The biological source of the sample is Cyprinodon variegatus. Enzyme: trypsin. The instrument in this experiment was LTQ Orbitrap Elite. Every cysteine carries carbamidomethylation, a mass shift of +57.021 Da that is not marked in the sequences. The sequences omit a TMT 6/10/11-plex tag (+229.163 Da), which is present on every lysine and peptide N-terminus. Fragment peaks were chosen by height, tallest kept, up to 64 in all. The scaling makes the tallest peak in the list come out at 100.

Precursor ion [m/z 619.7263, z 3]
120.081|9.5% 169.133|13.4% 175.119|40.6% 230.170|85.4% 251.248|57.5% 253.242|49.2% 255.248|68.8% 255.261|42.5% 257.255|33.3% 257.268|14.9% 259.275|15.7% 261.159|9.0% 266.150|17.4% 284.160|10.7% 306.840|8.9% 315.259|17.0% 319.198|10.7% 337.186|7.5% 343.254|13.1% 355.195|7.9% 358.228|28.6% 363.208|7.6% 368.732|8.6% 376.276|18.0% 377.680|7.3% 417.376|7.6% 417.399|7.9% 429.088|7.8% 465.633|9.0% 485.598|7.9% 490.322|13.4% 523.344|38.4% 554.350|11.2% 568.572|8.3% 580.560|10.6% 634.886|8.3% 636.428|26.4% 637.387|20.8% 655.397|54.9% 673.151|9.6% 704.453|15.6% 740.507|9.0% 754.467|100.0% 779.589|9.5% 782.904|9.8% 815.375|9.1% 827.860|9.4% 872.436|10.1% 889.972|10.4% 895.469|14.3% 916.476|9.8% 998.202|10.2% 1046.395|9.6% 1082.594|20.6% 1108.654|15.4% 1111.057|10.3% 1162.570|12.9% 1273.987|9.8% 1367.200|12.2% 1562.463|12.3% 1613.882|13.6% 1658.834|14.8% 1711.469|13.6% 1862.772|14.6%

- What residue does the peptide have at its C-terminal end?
  K, that is, lysine.

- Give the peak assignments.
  [(120.081, "immonium F"), (230.170, "whole tag"), (266.150, "int PVS-H2O"), (284.160, "int PVS"), (355.195, "int PVSA"), (358.228, "b1+"), (376.276, "y1+"), (523.344, "y2+"), (554.350, "b3+"), (636.428, "y3+"), (637.387, "b4-H2O+"), (655.397, "b4+"), (754.467, "b5+"), (1108.654, "b9+")]

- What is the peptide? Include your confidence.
  QPVTVPVSALIFK 99%

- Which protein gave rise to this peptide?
  Enoyl-[acyl-carrier-protein] reductase, mitochondrial (A0A3Q2D817), residues 324 to 336.